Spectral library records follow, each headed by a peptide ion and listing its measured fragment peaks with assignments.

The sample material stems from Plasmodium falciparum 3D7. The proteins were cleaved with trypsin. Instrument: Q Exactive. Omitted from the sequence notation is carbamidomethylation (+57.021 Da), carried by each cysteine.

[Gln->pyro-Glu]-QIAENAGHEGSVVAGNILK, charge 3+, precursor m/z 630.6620
126.091	2	?
128.546	1	?
129.066	3	internal AG
129.102	10	y(1)-H2O
130.086	4	y(1)-NH3
136.076	2	?
143.118	4	internal VA-CO
147.113	13	y(1)
147.277	2	?
157.134	4	?
159.091	5	?
171.113	2	internal VA
171.149	3	?
172.072	3	internal GN
173.092	4	internal AE-CO
175.121	2	?
184.059	2	?
195.088	5	internal GH
198.058	2	?
199.181	3	?
200.140	6	internal NI-CO
201.087	27	internal AE
225.123	4	b(2)
228.135	2	internal NI
240.133	3	?
243.109	15	internal NAG
244.092	2	internal EN
257.060	3	?
259.122	5	?
260.197	14	y(2)
267.110	3	internal HE
268.164	5	a(3)
285.156	10	internal GNI
296.161	17	b(3)
315.129	5	internal AEN
328.198	4	?
336.420	3	?
347.433	3	?
356.193	6	internal AGNI
357.728	5	y(7)++
393.105	3	?
452.250	4	?
455.260	4	?
487.326	5	y(4)
509.213	4	?
539.247	4	b(5)
544.268	5	?
544.343	65	y(5)
589.371	23	?
610.282	15	b(6)
615.383	100	y(6)
640.852	5	y(13)++
676.373	4	y(14)++
714.448	54	y(7)
788.901	5	y(16)-H2O++
813.524	6	y(8)
835.335	5	?
957.559	9	y(10)
1059.448	46	b(11)-H2O
1077.459	12	b(11)
1087.618	9	?
1158.518	17	b(12)-H2O
1176.534	14	b(12)
1465.766	18	y(15)
P(correct): 0.99

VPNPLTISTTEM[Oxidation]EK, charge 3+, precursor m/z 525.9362
129.102	29	y(1)-H2O
136.076	11	?
147.076	8	?
147.113	16	y(1)
157.134	44	?
159.092	7	?
167.082	7	?
175.071	8	?
175.120	7	?
183.149	9	?
185.129	31	?
197.129	11	b(2)
201.124	10	internal IS
212.103	44	y(3)++
230.076	7	?
242.149	7	?
277.085	7	internal EM[Oxidation]
294.181	33	internal PLT-H2O
301.061	7	?
303.059	8	?
311.170	13	b(3)
312.192	13	internal PLT
318.138	9	y(5)-H2O++
338.201	42	?
359.191	9	y(3)-CH4SO
367.211	7	?
391.197	13	b(4)-NH3
403.175	31	?
408.224	16	b(4)
412.179	9	y(7)-H2O++
422.240	20	internal PNPL
423.191	22	y(3)
480.906	8	?
481.742	20	?
488.244	13	?
505.277	31	?
511.251	30	?
521.310	36	b(5)
523.302	8	?
534.219	12	y(4)-H2O
538.282	58	?
552.235	31	y(4)
566.581	7	?
589.282	25	y(5)-CH4SO
604.345	100	b(6)-H2O
622.355	43	b(6)
624.334	26	?
625.349	8	?
652.814	38	?
653.284	72	y(5)
675.379	21	?
690.329	22	y(12)++
718.424	8	b(7)-NH3
737.325	9	?
741.339	10	?
752.393	9	?
754.321	46	y(6)
777.362	39	y(7)-CH4SO
788.309	40	?
804.451	11	b(8)-H2O
805.338	26	?
841.361	42	y(7)
865.478	56	?
962.463	12	?
P(correct): 0.98

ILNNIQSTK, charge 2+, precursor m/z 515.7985
120.079	17	?
129.102	23	y(1)-H2O
130.086	8	y(1)-NH3
131.637	2	?
136.075	7	?
141.101	3	?
147.113	20	y(1)
167.047	3	?
186.123	22	?
199.180	69	a(2)
200.139	3	internal LN-CO
212.066	3	?
223.107	4	?
227.175	21	b(2)
228.134	6	internal LN
229.094	6	internal NN
289.151	9	?
306.296	4	?
324.129	4	?
335.193	8	y(3)
341.221	6	b(3)
342.177	5	internal LNN
356.189	5	?
446.221	9	y(4)-NH3
463.250	8	y(4)
502.801	6	?
576.337	11	y(5)
804.415	100	y(7)
816.461	8	?
917.502	19	y(8)
P(correct): 0.99